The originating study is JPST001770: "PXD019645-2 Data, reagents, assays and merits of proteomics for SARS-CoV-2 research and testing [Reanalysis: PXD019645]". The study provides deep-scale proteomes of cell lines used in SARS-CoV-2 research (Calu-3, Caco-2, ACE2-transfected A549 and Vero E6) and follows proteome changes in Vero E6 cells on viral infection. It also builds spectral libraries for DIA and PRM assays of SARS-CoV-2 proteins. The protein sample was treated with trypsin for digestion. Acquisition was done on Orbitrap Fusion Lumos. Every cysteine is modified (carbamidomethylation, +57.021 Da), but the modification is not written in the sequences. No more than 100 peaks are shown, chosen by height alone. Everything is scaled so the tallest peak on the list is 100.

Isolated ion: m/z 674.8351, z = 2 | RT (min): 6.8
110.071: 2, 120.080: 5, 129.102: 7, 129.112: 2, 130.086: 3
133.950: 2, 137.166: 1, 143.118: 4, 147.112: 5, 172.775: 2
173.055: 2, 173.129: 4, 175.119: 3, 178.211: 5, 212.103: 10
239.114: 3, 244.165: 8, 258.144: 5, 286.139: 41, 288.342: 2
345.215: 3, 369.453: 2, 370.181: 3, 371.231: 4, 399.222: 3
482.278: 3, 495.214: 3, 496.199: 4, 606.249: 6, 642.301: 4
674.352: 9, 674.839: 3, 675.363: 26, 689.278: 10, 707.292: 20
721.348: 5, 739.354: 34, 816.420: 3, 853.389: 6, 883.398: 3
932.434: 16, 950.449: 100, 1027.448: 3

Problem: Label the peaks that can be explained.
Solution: 147.112 = y1 +K, 244.165 = y2 +P, 345.215 = y3 +T, 642.301 = y5 +CH, 739.354 = y6 +P, 370.181 = y6²⁺, 853.389 = y7 +N, 950.449 = y8 +P, 173.055 = b2 +GD, 286.139 = b3 +I, 399.222 = b4 +L, 129.102 = y1-H2O, 130.086 = y1-NH3, 721.348 = y6-H2O, 932.434 = y8-H2O, 258.144 = a3, 371.231 = a4, 674.839 = p²⁺, 212.103 = internal PN, 239.114 = internal HT, 496.199 = internal PCHT, 707.292 = internal PNPCHT, 110.071 = Imm-H

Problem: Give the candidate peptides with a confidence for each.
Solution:
1) GDILPNPCHTPK (prob. 99%)

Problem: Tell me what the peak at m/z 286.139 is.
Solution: The ion b3 accounts for m/z 286.139: the first 3 residues (GDI), charge 1+.